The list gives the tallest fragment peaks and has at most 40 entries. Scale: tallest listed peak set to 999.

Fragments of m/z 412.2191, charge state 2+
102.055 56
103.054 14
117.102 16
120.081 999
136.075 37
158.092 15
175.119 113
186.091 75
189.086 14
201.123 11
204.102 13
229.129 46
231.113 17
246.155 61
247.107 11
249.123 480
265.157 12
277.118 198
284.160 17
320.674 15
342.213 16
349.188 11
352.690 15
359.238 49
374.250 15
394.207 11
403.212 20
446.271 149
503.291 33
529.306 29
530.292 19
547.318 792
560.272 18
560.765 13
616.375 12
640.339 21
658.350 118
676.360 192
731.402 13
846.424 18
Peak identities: imm. E = 102.055, imm. F = 120.081, y(1)-NH3 = 158.092, y(1) = 175.119, internal-TS = 189.086, internal-SI = 201.123, y(2)-NH3 = 229.129, y(2) = 246.155, a(2) = 249.123, y(5)-H2O++ = 265.157, b(2) = 277.118, y(3)-NH3 = 342.213, y(3) = 359.238, parent-H2O++ = 403.212, y(4) = 446.271, y(5)-H2O = 529.306, y(5)-NH3 = 530.292, y(5) = 547.318, b(5)-H2O = 560.272, y(6)-H2O = 658.350, y(6) = 676.360
Suggested sequence: FETSIAR
Probability correct: 0.99
Also possible: n/a
Modified residues: none; Chemical formula: C36H58N10O12; Explained intensity: 90%; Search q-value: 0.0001; Source protein: indole-3-pyruvate monooxygenase (Mp_6g01420, A0AAF6BME2); Location: 102-108; Order not fixed by the main ion series: none

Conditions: Source organism: Marchantia polymorpha. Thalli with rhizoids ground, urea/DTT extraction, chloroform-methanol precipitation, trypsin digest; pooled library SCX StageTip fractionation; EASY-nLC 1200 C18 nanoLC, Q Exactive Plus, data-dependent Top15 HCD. Experimental condition: run type: fraction series; material: thallus with rhizoids; pooled conditions: Tak-1, Tak-2, Mpfer-1, Mpmri-1; extract: strong cation exchange fractionation; fraction: SCX fraction 7. The protease used was trypsin. Spectra from Q Exactive Plus, fragmentation method HCD.